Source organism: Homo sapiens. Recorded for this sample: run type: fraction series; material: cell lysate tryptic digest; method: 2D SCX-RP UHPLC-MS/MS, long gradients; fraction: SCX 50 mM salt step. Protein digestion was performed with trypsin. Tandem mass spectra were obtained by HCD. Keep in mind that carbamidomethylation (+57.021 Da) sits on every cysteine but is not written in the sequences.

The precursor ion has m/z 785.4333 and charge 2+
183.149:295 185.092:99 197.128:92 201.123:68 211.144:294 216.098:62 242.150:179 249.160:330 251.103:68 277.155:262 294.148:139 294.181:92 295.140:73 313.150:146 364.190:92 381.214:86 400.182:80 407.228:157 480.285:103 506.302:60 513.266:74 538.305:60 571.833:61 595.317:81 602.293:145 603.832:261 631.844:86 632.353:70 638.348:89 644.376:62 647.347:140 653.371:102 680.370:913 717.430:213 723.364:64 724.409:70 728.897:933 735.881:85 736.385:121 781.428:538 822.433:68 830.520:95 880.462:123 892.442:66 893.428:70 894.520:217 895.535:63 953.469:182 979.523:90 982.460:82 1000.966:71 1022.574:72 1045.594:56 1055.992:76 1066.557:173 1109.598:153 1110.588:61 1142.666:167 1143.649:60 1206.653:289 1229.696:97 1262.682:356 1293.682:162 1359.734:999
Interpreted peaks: y(12) (1359.734) | y(13)++ (728.897) | y(12)++ (680.370) | y(11) (1262.682) | a(2) (183.149) | b(2) (211.144) | y(2)-NH3 (277.155) | y(8) (953.469) | y(9) (1066.557) | y(4) (480.285) | y(2) (294.181) | y(3)-NH3 (364.190) | int PV (197.128) | y(11)++ (631.844) | y(3) (381.214) | y(7) (822.433) | y(6) (723.364) | int PPVIM (538.305)
Shortlist:
  IPPPVIMVQN[Deamidated]VSFK - 80%
  IPPPVIMVQ[Deamidated]NVSFK - 10%
Species: Homo sapiens